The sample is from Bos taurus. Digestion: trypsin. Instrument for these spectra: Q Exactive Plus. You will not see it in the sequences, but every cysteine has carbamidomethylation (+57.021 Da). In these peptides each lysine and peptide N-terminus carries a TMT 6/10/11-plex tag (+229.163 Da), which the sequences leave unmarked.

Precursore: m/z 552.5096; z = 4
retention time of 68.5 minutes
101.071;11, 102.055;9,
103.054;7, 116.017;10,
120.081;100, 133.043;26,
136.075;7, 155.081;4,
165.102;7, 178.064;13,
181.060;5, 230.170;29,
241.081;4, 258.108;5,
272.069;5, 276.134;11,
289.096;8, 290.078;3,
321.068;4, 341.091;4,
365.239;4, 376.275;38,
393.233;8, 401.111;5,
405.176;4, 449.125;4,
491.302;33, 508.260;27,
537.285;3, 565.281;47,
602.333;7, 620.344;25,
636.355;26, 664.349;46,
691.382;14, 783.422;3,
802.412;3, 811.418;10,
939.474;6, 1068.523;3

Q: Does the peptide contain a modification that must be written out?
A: Reportable modification: yes; deamidation on N2.

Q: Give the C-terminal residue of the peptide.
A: Lysine, K.

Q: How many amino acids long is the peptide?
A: It has 14 residues.

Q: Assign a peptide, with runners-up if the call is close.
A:
* YN(deam)GVFQECCQAEDK, 99%

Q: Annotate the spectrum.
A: imm Q = 101.071; imm E = 102.055; imm F = 120.081; imm C(cam) = 133.043; imm Y = 136.075; tag ion = 230.170; int QE = 258.108; int EC-H2O = 272.069; int FQ = 276.134; int CQ = 289.096; int EC = 290.078; int CC = 321.068; a1+ = 365.239; y1+ = 376.275; b1+ = 393.233; int FQE = 405.176; int CCQ = 449.125; y2+ = 491.302; b2+ = 508.260; a3+ = 537.285; b3+ = 565.281; y3-H2O+ = 602.333; y3+ = 620.344; a4+ = 636.355; b4+ = 664.349; y4+ = 691.382; a5+ = 783.422; y5-NH3+ = 802.412; b5+ = 811.418; b6+ = 939.474; b7+ = 1068.523

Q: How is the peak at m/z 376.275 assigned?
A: The signal at m/z 376.275 is annotated y1+: the last residue (K), charge 1+.

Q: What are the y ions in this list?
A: y1, y2, y3 and y4.

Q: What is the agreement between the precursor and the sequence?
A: From the calculated m/z, 552.5092, an error of +0.7 ppm follows.